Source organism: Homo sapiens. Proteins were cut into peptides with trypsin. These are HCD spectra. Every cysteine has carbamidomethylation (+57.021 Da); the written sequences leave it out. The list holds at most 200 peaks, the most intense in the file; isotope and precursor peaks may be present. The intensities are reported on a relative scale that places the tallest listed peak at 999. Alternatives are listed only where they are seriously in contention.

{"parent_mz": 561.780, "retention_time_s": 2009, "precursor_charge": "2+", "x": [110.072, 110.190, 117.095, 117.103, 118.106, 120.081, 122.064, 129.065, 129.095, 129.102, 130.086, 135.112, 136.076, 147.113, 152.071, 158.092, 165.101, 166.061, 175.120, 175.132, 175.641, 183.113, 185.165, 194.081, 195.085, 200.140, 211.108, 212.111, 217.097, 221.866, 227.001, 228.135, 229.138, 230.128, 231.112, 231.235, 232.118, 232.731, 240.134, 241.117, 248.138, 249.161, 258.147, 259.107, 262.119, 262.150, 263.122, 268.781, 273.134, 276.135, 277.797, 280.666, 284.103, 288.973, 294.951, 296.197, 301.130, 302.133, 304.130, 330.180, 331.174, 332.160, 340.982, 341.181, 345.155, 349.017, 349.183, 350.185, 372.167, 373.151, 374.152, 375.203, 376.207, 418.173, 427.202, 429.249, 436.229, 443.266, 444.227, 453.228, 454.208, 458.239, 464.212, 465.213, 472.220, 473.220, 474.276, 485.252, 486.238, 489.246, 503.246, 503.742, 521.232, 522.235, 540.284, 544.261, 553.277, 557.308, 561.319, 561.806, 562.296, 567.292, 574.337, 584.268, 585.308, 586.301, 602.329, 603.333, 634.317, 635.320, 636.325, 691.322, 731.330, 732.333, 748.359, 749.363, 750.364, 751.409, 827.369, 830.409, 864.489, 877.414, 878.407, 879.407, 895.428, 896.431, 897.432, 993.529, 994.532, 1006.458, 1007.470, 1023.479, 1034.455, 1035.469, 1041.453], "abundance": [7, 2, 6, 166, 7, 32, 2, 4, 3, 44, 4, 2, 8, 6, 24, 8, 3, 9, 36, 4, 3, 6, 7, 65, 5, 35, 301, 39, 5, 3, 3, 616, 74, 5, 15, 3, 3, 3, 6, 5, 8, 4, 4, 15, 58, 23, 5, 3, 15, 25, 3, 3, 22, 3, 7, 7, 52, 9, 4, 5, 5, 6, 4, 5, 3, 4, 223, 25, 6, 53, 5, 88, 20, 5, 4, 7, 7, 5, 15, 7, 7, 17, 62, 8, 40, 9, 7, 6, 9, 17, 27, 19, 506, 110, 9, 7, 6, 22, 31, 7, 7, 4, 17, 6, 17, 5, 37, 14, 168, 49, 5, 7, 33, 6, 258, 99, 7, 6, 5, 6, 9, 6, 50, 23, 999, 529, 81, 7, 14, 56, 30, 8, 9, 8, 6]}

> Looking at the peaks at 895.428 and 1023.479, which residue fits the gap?
Gap: 128.051 | Match: glutamine (Q) | Residue mass: 128.059

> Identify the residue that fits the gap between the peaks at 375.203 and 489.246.
The difference is 114.043, which corresponds to asparagine (N), residue mass 114.043.

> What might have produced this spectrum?
VQFNLGN[Deamidated]SSR
How sure: confident
Other contenders: none in contention

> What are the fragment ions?
175.120 = y1, 262.150 = y2, 349.183 = y3, 464.212 = y4, 521.232 = y5, 634.317 = y6, 748.359 = y7, 895.428 = y8, 1023.479 = y9, 228.135 = b2, 375.203 = b3, 489.246 = b4, 602.329 = b5, 158.092 = y1-NH3, 331.174 = y3-H2O, 332.160 = y3-NH3, 731.330 = y7-NH3, 877.414 = y8-H2O, 878.407 = y8-NH3, 1006.458 = y9-NH3, 503.246 = y9-H2O²⁺, 211.108 = b2-NH3, 472.220 = b4-NH3, 585.308 = b5-NH3, 200.140 = a2, 574.337 = a5, 248.138 = int(QF-CO), 262.119 = int(FN), 276.135 = int(QF), 120.081 = imm F, 212.111 = b2-NH3 13C, 229.138 = b2 13C, 263.122 = int(FN) 13C, 350.185 = y3 13C, 376.207 = b3 13C, 465.213 = y4 13C, 473.220 = b4-NH3 13C, 522.235 = y5 13C, 603.333 = b5 13C, 635.320 = y6 13C, 636.325 = y6 13C2, 732.333 = y7-NH3 13C, 749.363 = y7 13C, 750.364 = y7 13C2, 879.407 = y8-NH3 13C, 896.431 = y8 13C, 897.432 = y8 13C2, 1007.470 = y9-NH3 13C

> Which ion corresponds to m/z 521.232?
m/z 521.232 is assigned as y5, that is, the last 5 residues (GNSSR), charge 1+.

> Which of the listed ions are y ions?
y1, y2, y3, y4, y5, y6, y7, y8 and y9.

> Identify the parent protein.
SREBP regulating gene protein (SPRING1, Q9H741), residues 61 to 70.

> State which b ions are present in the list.
b2, b3, b4 and b5.